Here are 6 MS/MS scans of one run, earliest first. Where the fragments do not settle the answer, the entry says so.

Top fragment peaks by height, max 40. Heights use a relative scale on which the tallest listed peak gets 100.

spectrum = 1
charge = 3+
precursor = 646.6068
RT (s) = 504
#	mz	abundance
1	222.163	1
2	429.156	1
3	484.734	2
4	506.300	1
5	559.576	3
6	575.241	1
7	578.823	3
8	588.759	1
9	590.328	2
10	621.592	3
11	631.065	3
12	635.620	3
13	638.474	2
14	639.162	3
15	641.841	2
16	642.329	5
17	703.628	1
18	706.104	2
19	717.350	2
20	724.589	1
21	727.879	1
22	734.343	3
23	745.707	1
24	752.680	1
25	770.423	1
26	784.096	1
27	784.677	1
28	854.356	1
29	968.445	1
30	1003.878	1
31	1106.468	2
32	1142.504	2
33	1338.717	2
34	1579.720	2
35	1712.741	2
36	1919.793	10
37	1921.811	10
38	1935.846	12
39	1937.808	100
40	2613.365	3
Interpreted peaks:
- y7, 734.34
- y9, 968.45
- y9++, 484.73
- y11, 1142.50
- y8-NH3, 854.36
- precursor, 1937.81
Proposed peptides:
#1 HSSPEEESSPHQRTSGEG [60%]

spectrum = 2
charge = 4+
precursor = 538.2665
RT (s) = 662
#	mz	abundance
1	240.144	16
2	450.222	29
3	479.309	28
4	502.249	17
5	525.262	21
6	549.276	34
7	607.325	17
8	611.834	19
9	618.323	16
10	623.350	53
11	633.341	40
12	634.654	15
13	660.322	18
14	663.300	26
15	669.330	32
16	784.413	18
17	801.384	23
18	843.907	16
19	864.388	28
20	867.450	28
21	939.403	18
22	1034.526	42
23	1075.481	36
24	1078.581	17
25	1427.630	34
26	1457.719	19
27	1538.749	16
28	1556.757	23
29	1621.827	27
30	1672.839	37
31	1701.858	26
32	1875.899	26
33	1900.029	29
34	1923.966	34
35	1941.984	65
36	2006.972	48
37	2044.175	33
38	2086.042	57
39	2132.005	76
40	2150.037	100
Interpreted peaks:
- y4, 450.22
- y5, 549.28
- y8, 864.39
- y11++, 663.30
- y17+++, 669.33
- y17++++, 502.25
- b6, 623.35
- b14++, 801.38
- y6-H2O, 660.32
- y17-CH4SO, 1941.98
- precursor, 2150.04
Proposed peptides:
#1 GSPRPKTTWM(ox)KADEVEKSS [90%]
PTMs: oxidation on M10; Monoisotopic mass: 2149.0474 Da; Explained intensity: 34%; Protein's organism: Rattus norvegicus

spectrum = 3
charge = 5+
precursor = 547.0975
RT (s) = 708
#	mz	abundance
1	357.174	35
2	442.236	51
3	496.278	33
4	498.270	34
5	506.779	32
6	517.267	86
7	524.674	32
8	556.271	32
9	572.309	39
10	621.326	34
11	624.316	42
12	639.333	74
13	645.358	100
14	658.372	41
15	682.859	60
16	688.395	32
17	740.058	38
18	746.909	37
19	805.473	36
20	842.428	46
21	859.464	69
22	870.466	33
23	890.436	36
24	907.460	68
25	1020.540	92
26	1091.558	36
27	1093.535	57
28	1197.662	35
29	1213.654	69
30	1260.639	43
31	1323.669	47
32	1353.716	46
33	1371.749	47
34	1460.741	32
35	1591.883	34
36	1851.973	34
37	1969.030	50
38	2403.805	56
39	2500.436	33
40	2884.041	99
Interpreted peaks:
- y4, 517.27
- y5, 645.36
- y7, 907.46
- y8, 1020.54
- y10++, 639.33
- y11++, 682.86
- y12++, 746.91
- y12+++, 498.27
- y13, 1591.88
- y7-NH3, 890.44
- y10-NH3, 1260.64
- internal-QVE, 357.17
Proposed peptides:
#1 IHHKPGGGQVEVKSEKLDFKDRVQ [90%]
PTMs: none; Monoisotopic mass: 2730.4565 Da; Explained intensity: 36%

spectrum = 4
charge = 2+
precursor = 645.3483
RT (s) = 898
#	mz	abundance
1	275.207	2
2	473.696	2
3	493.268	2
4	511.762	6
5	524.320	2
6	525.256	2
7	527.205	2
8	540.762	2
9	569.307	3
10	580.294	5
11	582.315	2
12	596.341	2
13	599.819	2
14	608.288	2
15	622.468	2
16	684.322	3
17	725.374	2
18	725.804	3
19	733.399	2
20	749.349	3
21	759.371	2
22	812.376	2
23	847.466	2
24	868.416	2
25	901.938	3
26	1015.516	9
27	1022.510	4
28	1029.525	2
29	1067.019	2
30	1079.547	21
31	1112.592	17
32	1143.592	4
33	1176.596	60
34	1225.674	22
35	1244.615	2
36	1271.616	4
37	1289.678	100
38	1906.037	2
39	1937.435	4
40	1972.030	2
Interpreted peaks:
- y2, 275.21
- y4, 569.31
- y5, 684.32
- y6, 812.38
- y8, 1022.51
- y8++, 511.76
- y9, 1079.55
- y10, 1176.60
- b8, 868.42
- b9, 1015.52
- b10, 1143.59
- y10-CH4SO, 1112.59
- y10-NH3++, 580.29
- precursor, 1289.68
- internal-PGPLQ, 493.27
Proposed peptides:
#1 LPGPLQDM(ox)FKK [99%]
PTMs: oxidation on M8; Monoisotopic mass: 1288.6849 Da; Explained intensity: 75%

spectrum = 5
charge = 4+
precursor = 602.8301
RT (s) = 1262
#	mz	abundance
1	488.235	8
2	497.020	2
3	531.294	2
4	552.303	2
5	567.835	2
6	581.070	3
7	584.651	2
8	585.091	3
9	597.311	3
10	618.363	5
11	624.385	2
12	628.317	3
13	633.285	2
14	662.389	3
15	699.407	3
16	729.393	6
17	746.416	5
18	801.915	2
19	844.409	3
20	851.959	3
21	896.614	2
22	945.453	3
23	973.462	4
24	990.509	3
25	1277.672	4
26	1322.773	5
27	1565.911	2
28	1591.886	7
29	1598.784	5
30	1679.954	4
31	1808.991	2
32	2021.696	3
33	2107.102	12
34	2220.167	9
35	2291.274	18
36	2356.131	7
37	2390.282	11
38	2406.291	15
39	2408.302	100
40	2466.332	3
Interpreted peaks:
- y11++, 618.36
- y12, 1322.77
- y15, 1679.95
- b4, 488.24
- b6, 729.39
- b7, 844.41
- b8, 973.46
- b18, 2107.10
- b19, 2220.17
- b16-H2O++, 945.45
- precursor, 2408.30
Proposed peptides:
#1 RTTELQDELSHLRSQIAKIVA [90%]
PTMs: none; Monoisotopic mass: 2407.3183 Da; Explained intensity: 56%

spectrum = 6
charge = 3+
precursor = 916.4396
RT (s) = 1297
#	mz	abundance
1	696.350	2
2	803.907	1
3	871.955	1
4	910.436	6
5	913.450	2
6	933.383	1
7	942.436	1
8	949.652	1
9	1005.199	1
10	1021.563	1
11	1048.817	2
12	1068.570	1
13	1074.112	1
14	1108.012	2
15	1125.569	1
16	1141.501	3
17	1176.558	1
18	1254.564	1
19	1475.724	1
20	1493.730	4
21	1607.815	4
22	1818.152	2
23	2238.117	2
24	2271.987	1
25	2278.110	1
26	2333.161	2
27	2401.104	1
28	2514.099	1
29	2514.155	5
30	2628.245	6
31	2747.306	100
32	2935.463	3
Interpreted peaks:
- y6, 696.35
- y10, 1141.50
- y11, 1254.56
- y20, 2333.16
- b13, 1493.73
- b14++, 803.91
- b19++, 1108.01
- b20, 2271.99
- b23, 2628.25
- b13-H2O, 1475.72
- precursor-H2O+++, 910.44
- precursor, 2747.31
Proposed peptides:
#1 ADLDKWLHGLESQIQSDDYGKDLT [90%]
PTMs: none; Monoisotopic mass: 2746.3086 Da; Explained intensity: 78%; Protein's organism: Rattus norvegicus

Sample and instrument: Organism(s): Rattus norvegicus. Conditions of this sample: material: striatal slice releasate; extract: C18 microbead capture. These peptides were analyzed without prior protease digestion. What were the spectra measured on? timsTOF Pro 2.